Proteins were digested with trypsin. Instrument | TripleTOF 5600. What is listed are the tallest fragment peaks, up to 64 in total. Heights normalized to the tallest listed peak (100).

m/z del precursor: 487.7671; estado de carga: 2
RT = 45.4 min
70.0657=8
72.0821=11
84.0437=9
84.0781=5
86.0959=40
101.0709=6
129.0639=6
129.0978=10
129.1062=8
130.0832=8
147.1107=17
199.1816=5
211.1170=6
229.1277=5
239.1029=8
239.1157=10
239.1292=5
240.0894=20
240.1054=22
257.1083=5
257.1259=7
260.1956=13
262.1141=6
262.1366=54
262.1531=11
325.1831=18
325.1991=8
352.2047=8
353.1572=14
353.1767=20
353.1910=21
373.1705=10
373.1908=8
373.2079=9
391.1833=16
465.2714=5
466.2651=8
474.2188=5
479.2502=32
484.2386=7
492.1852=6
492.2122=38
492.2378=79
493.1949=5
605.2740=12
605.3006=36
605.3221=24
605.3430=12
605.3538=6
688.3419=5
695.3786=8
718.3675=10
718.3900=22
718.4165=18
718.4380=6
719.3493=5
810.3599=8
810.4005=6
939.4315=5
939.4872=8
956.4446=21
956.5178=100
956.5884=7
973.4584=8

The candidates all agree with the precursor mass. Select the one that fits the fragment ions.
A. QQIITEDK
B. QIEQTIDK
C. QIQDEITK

A; QQIITEDK.

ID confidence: very high, 99%
Assignments: 147.1107 y1, 262.1366 y2, 391.1833 y3, 492.2378 y4, 605.3221 y5, 718.3900 y6, 257.1259 b2, 130.0832 y1-NH3, 373.1705 y3-H2O, 474.2188 y4-H2O, 239.1157 b2-H2O, 240.1054 b2-NH3, 352.2047 b3-H2O, 353.1767 b3-NH3, 465.2714 b4-H2O, 466.2651 b4-NH3, 695.3786 b6-H2O, 810.4005 b7-H2O, 101.0709 a1, 229.1277 a2, 479.2502 precursor-NH3++, 84.0437 imm E-H2O, 84.0781 imm K-NH3, 86.0959 imm L/I